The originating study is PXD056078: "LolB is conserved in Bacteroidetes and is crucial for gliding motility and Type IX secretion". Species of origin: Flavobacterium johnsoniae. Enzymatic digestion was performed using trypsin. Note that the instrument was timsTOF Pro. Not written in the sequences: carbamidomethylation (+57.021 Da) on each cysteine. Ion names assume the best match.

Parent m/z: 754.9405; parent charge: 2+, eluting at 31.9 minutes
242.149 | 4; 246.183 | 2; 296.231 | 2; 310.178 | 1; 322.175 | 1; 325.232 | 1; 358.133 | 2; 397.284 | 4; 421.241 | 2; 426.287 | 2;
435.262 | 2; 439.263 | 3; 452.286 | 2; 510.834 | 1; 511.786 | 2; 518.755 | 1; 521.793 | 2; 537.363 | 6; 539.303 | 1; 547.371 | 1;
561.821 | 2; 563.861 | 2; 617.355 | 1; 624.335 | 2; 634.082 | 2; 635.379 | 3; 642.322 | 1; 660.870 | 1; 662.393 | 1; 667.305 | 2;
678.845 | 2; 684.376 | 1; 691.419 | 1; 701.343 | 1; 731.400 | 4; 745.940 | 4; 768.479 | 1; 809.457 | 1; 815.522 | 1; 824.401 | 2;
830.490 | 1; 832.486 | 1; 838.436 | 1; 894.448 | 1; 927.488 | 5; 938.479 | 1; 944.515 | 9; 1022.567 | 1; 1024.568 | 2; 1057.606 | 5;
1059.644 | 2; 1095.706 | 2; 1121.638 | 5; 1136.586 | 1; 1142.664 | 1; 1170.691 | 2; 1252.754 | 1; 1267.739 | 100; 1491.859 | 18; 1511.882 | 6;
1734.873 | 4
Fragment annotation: b2 242.149 | y2 246.183 | b3-NH3 322.175 | internal NGEG 358.133 | b4-NH3 435.262 | b4 452.286 | b5-H2O 547.371 | y6 617.355 | b6-NH3 662.393 | y7 731.400 | prec-H2O++ 745.940 | y9-NH3 927.488 | y9 944.515 | y10 1057.606 | y11 1170.691 | y12 1267.739
Top hit: QIPLINVNGEGKVK
Match probability: 0.99
Other contenders: none
PTMs: none | Theoretical neutral mass: 1507.8722 Da | Intensity explained: 58% | Bonds covered: 7 of 13 | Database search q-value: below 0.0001 | Protein: DUF541 domain-containing protein (SAMN05444388_11433, A0A1M6XYU0) | Residues: 23-36 | Organism: Flavobacterium johnsoniae